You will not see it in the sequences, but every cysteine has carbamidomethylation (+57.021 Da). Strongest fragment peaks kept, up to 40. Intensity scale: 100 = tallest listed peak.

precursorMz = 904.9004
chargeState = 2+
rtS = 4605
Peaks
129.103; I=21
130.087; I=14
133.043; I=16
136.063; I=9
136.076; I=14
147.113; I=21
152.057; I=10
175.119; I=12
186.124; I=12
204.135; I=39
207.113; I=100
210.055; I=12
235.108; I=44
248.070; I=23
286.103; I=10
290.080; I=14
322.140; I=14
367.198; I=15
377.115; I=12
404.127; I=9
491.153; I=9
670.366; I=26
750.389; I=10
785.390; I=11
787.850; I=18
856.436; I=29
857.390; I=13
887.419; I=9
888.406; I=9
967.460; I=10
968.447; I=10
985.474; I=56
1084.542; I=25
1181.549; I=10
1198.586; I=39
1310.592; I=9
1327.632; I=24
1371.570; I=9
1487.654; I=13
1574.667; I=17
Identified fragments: 129.103 = y1-H2O | 130.087 = y1-NH3 | 133.043 = imm. C(cam) | 136.076 = imm. Y | 147.113 = y1 | 186.124 = y2-H2O | 204.135 = y2 | 207.113 = a2 | 235.108 = b2 | 248.070 = int(SC) | 290.080 = int(CE) | 322.140 = b3 | 367.198 = y3 | 377.115 = int(SCE) | 404.127 = int(CEN) | 491.153 = int(SCEN) | 670.366 = y5 | 785.390 = y6 | 787.850 = y13++ | 856.436 = y7 | 967.460 = y8-H2O | 968.447 = y8-NH3 | 985.474 = y8 | 1084.542 = y9 | 1181.549 = y10-NH3 | 1198.586 = y10 | 1310.592 = y11-NH3 | 1327.632 = y11 | 1487.654 = y12
ID: SFSCENVEADRFYGK
Est. probability: 99%
Other candidates: none in contention
Mods: only the fixed ones | Chemical formula: C78H113N21O27S | Monoisotopic mass: 1807.7835 Da | Mass error: +1.5 ppm | Bond coverage: 12 of 14 | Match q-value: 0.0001 | From protein: ABC-type antigen peptide transporter (haf-4, Q9TZD9) | Location: 374-388 | Taxon: Caenorhabditis elegans | Order taken from the database: S1-F2, R11-F12

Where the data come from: The study's record names Caenorhabditis elegans and Homo sapiens. Digestion protease: trypsin. Fragmentation was carried out by HCD, with Q Exactive HF as the instrument.